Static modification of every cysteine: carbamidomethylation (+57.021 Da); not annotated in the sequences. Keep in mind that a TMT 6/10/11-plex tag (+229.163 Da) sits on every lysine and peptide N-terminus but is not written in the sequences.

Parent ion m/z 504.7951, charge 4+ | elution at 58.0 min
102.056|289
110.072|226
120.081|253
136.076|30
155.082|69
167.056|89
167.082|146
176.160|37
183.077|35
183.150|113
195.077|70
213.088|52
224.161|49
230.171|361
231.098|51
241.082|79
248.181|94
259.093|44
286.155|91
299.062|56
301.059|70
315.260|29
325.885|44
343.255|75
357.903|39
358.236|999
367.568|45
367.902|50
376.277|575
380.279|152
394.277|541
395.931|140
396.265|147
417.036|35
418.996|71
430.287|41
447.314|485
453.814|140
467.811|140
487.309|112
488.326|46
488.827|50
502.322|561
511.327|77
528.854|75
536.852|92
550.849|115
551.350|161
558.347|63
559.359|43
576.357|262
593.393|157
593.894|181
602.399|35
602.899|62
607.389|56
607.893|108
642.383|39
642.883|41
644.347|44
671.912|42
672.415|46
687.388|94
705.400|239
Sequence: ISKFS(ph)PIEEAK [firm, 99%]
Theoretical neutral mass: 2015.1313 Da | Precursor error: +9.9 ppm | Explained intensity: 51% | Species: Mus musculus | Measured neutral mass: 2015.151 Da
Assignments: 376.277 -> y_1, 502.322 -> b_5-H3PO4^2, 394.277 -> b_3^2, 447.314 -> y_2, 230.171 -> cleaved tag, 102.056 -> imm E, 576.357 -> y_3, 120.081 -> imm F, 705.400 -> y_4, 467.811 -> b_4^2, 550.849 -> b_6-H3PO4^2, 687.388 -> y_4-H2O, 241.082 -> int(EE-H2O), 343.255 -> b_1, 558.347 -> y_3-H2O, 607.389 -> b_7-H3PO4^2, 231.098 -> int(EE-CO), 224.161 -> y_2^2, 672.415 -> b_8-H3PO4^2 M+1, 259.093 -> int(EE), 671.912 -> b_8-H3PO4^2, 430.287 -> b_2, 315.260 -> a_1

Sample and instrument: Biological source: Mus musculus. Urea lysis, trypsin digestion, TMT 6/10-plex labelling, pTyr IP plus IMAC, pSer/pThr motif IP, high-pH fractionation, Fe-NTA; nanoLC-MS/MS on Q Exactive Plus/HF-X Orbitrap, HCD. Sample conditions: method: TMT labelled, phosphopeptide enrichment, LC-MS/MS. Protease for the digest: trypsin. Fragmented using HCD.